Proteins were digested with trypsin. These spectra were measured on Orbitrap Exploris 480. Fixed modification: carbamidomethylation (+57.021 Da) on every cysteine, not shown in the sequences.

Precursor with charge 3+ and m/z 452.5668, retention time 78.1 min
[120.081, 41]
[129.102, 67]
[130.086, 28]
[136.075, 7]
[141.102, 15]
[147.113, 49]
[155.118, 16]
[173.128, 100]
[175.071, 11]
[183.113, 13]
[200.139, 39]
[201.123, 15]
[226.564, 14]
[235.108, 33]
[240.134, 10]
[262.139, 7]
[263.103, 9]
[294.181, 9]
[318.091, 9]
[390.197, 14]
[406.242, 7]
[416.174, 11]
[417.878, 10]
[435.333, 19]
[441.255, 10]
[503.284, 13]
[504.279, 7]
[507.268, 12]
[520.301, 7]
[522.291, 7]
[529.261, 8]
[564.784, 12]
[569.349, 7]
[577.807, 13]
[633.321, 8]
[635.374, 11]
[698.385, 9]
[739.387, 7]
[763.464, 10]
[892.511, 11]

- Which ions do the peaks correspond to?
  120.081 imm(F) | 129.102 y1-H2O | 130.086 y1-NH3 | 147.113 y1 | 200.139 a2 | 294.181 y2 | 318.091 int. DSD | 406.242 y6++ | 441.255 y3 | 507.268 y8++ | 564.784 y9++ | 569.349 y4 | 698.385 y5

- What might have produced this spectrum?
  NIDSDLEKFFK (confidence 99%)

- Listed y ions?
  y1, y2, y3, y4, y5, y6, y8 and y9.

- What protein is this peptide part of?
  ABC-type branched-chain amino acid transport system, periplasmic component (Ferpe_0895, H9UBW4), residues 53 to 63.